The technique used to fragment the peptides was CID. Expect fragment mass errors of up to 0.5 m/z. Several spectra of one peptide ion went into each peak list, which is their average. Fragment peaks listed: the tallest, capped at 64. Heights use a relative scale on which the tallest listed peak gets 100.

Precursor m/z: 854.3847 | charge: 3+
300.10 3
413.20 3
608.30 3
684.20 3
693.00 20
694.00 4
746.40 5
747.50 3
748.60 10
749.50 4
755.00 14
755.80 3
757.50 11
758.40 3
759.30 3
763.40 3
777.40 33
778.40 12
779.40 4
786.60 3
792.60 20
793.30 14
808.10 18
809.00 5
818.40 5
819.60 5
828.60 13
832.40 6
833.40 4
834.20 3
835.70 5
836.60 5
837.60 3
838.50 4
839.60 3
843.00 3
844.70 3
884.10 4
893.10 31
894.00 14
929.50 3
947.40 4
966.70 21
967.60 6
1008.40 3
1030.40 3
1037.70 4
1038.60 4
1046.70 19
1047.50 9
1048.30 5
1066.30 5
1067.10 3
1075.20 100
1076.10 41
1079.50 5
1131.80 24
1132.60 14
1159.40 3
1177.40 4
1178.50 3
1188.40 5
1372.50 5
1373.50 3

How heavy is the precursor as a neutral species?
In daltons, 2560.132, from (m/z − 1.00728) × 3.

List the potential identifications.
GELLGC(cam)FGLTEPNHGSDPGSMETR
Certainty: very high, 99%

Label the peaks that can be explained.
693.00: y13 2+ | 757.50: y14 2+ +E | 808.10: y15 2+ +T | 966.70: y18 2+ +FGL | 1046.70: y19 2+ +C(cam) | 1075.20: y20 2+ +G | 1131.80: y21 2+ +L | 300.10: b3 +GEL | 413.20: b4 +L | 947.40: b9 | 763.40: b14 2+ | 929.50: b9-H2O | 777.40: y7 or b7 | 893.10: y17 2+ or b17 2+

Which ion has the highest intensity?
Peak m/z 1075.20 -> y20 2+: the last 20 residues (GCFGLTEPNHGSDPGSMETR), charge 2+.